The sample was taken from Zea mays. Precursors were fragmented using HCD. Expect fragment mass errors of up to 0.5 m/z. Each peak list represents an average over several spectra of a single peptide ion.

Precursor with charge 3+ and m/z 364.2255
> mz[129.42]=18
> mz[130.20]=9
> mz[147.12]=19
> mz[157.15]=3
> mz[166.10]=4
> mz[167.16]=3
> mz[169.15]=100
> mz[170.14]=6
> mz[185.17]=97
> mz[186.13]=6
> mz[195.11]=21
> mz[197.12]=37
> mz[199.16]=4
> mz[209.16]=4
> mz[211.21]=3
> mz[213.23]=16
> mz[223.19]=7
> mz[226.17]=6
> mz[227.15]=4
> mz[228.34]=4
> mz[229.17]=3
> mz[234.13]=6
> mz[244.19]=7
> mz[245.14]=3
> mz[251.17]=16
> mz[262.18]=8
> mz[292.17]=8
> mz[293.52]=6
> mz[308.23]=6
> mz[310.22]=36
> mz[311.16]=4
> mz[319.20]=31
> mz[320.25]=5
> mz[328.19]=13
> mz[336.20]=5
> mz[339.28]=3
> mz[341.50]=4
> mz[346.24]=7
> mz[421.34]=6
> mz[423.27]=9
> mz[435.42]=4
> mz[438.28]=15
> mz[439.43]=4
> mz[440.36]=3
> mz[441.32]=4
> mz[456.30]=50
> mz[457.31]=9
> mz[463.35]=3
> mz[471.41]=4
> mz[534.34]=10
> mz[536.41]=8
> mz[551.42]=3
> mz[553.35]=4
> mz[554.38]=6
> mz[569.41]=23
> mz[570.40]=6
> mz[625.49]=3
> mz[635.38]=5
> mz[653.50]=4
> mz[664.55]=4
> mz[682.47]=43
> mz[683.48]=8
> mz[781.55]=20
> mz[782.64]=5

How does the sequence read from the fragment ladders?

The precursor m/z of 364.2255 at charge 3+ translates to a neutral mass of 1089.655 Da.

y series, read from the C-terminus, starting from water plus a proton (19.018):
y1 147.12: +128.10 = K/Q
y2 262.18: +115.06 = D
y3 319.20: +57.02 = G
y4 456.30: +137.10 = H
y5 569.41: +113.11 = L/I
y6 682.47: +113.06 = L/I
y7 781.55: +99.08 = V
From the end of the y ladder to the whole peptide (MH+): 309.11 = an unassigned stretch

b series, N-terminal end first, starting from the mass of a proton (1.007):
b2 213.23: +212.22 = a gap that fits D + P, or L/I + V (order open)
b3 310.22: +96.99 = P

From these steps alone: [gap 212.22]PVLLHGD(K/Q). Each L may be isoleucine.

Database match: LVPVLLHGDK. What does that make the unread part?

212.22: LV, 212.152 by calculation
Calculated mass 1089.655 Da; observed 1089.655 Da.

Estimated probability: 99%
Labelled peaks: 147.12: y1, 185.17: a2, 213.23: b2, 244.19: y2-H2O, 262.18: y2, 292.17: b3-H2O, 310.22: b3, 319.20: y3, 438.28: y4-H2O, 439.43: y4-H2O iso1, 456.30: y4, 457.31: y4 iso1, 569.41: y5, 570.40: y5 iso1, 682.47: y6, 683.48: y6 iso1, 781.55: y7, 782.64: y7 iso1